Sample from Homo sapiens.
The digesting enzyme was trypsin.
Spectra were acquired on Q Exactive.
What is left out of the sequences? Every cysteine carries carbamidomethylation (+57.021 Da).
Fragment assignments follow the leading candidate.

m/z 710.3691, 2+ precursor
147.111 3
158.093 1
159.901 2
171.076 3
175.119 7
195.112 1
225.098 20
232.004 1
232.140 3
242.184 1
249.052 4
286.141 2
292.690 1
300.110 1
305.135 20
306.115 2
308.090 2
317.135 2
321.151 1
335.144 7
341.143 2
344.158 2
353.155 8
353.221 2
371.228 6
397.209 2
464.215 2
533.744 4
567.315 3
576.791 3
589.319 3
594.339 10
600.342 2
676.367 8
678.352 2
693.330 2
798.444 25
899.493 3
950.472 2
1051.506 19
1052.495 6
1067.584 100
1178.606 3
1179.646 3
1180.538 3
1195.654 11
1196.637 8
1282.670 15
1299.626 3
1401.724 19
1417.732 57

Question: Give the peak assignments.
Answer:
- y_1, 175.119
- y_5, 600.342
- y_7, 798.444
- y_8, 899.493
- y_10, 1067.584
- y_12, 1282.670
- b_2, 225.098
- b_3, 353.155
- y_1-NH3, 158.093
- y_11-NH3, 1178.606
- y_11-H2O^2+, 589.319
- b_3-H2O, 335.144
- int(TPTP), 397.209

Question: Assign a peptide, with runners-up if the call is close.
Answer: HSQPATPTPLQSR - high

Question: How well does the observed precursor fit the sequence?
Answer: Referenced to the computed m/z of 710.3706, the error is -2.1 ppm.

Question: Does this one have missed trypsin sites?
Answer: Zero missed sites.

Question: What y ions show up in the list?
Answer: y1, y5, y7, y8, y10 and y12.

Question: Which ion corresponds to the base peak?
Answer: m/z 1067.584 is y_10: the last 10 residues (PATPTPLQSR), charge 1+.